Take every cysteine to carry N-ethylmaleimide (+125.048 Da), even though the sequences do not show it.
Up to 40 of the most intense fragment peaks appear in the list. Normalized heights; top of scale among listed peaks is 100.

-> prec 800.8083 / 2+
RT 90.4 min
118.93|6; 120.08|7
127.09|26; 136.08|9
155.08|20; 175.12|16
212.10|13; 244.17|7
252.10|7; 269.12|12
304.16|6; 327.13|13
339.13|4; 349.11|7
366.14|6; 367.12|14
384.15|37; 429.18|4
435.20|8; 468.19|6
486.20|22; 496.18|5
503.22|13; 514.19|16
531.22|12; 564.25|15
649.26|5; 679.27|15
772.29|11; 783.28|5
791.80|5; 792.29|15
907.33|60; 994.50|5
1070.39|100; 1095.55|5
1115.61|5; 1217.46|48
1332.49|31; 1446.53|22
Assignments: 120.08 = F immonium; 127.09 = a2; 136.08 = Y immonium; 155.08 = b2; 175.12 = y1; 212.10 = internal PN; 252.10 = b3-NH3; 269.12 = b3; 304.16 = y2; 327.13 = internal PND; 366.14 = b4-H2O; 367.12 = b4-NH3; 384.15 = b4; 435.20 = y3; 503.22 = a5; 514.19 = b5-NH3; 531.22 = b5; 564.25 = y4; 679.27 = y5; 772.29 = y11++; 791.80 = parent-H2O++; 792.29 = parent-NH3++; 907.33 = y6; 1070.39 = y7; 1217.46 = y8; 1332.49 = y9; 1446.53 = y10
Leading candidate: GPNDFYCDEMER
Confidence: confident, 99%
Lower-ranked matches: -
Modifications: only the fixed ones; Chemical formula: C67H93N17O25S2; Matched intensity: 87%; Bonds covered: 11 of 11; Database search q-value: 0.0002; Protein's organism: Drosophila melanogaster; Measured neutral mass: 1599.602 Da

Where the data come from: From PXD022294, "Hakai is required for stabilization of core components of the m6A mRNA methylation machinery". Organism(s): Drosophila melanogaster. Recorded for this sample: strain: S2R+; material: cells; silac mix: Hakai knockdown (heavy) vs lacZ control knockdown (light), forward. Digestion: trypsin. Measured on Q Exactive Plus (HCD).